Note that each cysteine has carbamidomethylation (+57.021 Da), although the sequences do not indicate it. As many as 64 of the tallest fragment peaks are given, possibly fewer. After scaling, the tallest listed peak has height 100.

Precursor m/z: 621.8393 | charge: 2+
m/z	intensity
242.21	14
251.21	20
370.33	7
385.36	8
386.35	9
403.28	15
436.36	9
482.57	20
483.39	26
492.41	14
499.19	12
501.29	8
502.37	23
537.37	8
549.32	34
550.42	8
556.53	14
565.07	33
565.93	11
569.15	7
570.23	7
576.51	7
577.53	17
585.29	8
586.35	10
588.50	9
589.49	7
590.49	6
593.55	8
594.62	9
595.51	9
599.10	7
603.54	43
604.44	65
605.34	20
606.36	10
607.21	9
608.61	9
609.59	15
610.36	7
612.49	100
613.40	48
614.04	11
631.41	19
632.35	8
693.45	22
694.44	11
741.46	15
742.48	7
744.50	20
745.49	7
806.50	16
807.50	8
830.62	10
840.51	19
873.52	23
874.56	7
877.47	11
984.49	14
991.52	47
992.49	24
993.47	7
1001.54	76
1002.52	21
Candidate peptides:
1. IQQELEVQQK (near certain)
Monoisotopic mass: 1241.6616 Da; Explained intensity: 36%; Bond coverage: 6 of 9; Order not fixed by the main ion series: I1-Q2, Q8-K10
Annotated peaks: y3+ = 403.28; y4+ = 502.37; y5+ = 631.41; y6+ = 744.50; y7+ = 873.52; y8+ = 1001.54; y8++ = 501.29; b2+ = 242.21; b3+ = 370.33; b4+ = 499.19; b5+ = 612.49; b6+ = 741.46; b7+ = 840.51; y3-H2O+ = 385.36; y5+ isotope = 632.35; b6+ isotope = 742.48; y6+ isotope = 745.49; y7+ isotope = 874.56; y8+ isotope = 1002.52

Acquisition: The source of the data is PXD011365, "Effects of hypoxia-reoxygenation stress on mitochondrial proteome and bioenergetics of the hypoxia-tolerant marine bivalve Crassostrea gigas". Material from Magallana gigas was analysed. Experimental condition: material: gill mitochondria; extract: phosphoprotein-enriched mitochondrial proteins. Protease: trypsin. The fragment scans are low resolution (about ±0.5 m/z).